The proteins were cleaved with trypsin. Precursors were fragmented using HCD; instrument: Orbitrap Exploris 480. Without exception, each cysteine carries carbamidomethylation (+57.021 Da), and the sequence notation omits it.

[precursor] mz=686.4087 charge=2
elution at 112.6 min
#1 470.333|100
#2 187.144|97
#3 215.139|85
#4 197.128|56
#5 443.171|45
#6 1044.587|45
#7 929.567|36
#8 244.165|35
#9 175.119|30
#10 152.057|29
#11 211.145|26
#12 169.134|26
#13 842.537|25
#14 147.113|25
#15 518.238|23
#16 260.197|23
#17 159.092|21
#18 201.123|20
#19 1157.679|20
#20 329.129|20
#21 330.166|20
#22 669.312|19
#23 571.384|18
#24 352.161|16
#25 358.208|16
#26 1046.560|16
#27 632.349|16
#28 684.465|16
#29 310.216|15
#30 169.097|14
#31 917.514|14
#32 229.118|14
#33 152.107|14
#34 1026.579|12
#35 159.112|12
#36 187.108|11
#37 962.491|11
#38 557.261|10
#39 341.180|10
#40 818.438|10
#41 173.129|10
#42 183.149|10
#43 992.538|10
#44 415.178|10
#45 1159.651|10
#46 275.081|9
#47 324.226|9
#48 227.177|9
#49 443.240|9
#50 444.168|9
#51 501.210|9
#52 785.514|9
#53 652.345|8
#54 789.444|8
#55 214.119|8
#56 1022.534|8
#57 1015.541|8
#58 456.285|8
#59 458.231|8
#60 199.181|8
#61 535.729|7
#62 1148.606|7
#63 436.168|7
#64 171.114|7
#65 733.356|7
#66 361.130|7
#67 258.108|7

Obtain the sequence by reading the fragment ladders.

Converting the precursor at m/z 686.4087 (2+) to neutral mass gives 1370.803 Da.

We read the y series from the C-terminus, starting from water plus a proton (19.018):
y1 147.113: +128.095 = K
y2 260.197: +113.084 = L/I
y4 470.333: +210.136 = perhaps L/I + P (order unknown)
y5 571.384: +101.051 = T
y6 684.465: +113.081 = L/I
y7 785.514: +101.049 = T
y8 842.537: +57.023 = G
y9 929.567: +87.030 = S
y10 1044.587: +115.020 = D
y11 1157.679: +113.092 = L/I
Step from the last y ion to MH+: 214.13 = perhaps L/I + T (order unknown)

Combined: {214.13}LDSGTLT{210.136}LK. These steps give only the mass of each gap. Mass does not tell L from I, so L stands for either.

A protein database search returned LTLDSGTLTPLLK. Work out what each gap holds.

214.13 Da is LT, whose residues add up to 214.132.
210.136 Da is PL, whose residues add up to 210.137.
The whole peptide comes to 1370.802 Da, against 1370.803 measured.

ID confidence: 0.99
Interpreted peaks: 147.113: y1, 183.149: PL-CO internal, 187.144: a2, 197.128: b2-H2O, 199.181: LL-CO internal, 201.123: LD-CO internal, 211.145: PL internal, 215.139: b2, 227.177: LL internal, 229.118: LD internal, 260.197: y2, 310.216: b3-H2O, 324.226: PLL internal, 330.166: TLD internal, 456.285: y9-H2O^2, 470.333: y4, 571.384: y5, 684.465: y6, 785.514: y7, 842.537: y8, 929.567: y9, 1026.579: y10-H2O, 1044.587: y10, 1157.679: y11